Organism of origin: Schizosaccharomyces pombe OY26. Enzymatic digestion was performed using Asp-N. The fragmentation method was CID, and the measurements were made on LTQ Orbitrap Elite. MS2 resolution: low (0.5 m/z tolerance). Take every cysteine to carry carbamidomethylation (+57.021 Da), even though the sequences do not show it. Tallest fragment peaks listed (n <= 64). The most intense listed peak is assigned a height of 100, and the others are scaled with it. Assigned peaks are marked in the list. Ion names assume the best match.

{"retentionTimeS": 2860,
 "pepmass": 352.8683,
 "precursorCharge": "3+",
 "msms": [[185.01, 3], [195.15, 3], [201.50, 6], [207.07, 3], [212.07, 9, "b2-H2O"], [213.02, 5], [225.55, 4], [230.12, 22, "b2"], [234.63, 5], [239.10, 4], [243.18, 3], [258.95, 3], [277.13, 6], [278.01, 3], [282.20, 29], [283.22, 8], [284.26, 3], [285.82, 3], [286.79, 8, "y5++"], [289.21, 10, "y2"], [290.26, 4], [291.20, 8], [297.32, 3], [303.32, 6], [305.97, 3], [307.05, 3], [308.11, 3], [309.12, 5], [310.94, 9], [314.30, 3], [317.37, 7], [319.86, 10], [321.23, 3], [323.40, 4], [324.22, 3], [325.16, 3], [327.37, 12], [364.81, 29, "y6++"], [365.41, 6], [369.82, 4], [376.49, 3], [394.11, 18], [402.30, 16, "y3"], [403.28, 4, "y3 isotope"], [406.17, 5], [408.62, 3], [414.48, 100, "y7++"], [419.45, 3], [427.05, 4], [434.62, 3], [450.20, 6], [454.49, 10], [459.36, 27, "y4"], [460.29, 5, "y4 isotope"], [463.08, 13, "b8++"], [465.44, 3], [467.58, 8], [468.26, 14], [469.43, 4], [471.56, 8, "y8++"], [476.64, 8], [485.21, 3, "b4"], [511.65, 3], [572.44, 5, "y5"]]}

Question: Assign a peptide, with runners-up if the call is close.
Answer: DNVRLGLRN
ID confidence: secure, 99%

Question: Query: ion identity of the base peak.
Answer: Ion: y7++. m/z: 414.48. Corresponds to the last 7 residues (VRLGLRN), charge 2+.

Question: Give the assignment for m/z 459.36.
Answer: The peak at m/z 459.36 comes from y4, that is, the last 4 residues (GLRN), charge 1+.

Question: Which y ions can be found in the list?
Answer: y2, y3, y4, y5, y6, y7 and y8.

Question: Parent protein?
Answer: N-terminal acetyltransferase A complex subunit nat1 (nat1, O74985), residues 65 to 73.